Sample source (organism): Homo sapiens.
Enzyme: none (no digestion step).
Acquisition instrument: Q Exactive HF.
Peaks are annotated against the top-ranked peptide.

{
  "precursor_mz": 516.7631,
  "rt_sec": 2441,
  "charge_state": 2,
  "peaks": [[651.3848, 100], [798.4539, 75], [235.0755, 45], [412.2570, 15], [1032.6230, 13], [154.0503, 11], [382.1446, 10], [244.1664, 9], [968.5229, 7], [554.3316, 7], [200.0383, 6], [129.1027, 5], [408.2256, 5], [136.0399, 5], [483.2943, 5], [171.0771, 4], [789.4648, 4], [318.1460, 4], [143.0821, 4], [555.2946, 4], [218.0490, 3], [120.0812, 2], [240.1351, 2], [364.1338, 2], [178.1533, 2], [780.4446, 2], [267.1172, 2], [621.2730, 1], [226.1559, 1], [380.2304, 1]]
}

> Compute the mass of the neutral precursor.
Neutral mass: 1031.512 Da; formula: (m/z − 1.00728) × 2.

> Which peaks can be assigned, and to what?
120.0812 imm F, 129.1027 y(1)-H2O, 143.0821 int AA, 171.0771 b(2)-CH4SO, 226.1559 y(2)-H2O, 235.0755 b(2), 240.1351 int PAA, 244.1664 y(2), 318.1460 b(3)-CH4SO, 364.1338 b(3)-H2O, 382.1446 b(3), 408.2256 int PAAPA, 412.2570 y(4), 483.2943 y(5), 554.3316 y(6), 621.2730 b(6), 651.3848 y(7), 798.4539 y(8)

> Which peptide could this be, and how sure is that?
* SM[Oxidation]FPAAPAPK: 99%

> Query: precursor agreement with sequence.
theoretical_mz=516.7628; error=+0.6 ppm.

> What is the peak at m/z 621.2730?
Peak m/z 621.2730 -> b(6): the first 6 residues (SMFPAA), charge 1+.

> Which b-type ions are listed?
b2, b3 and b6.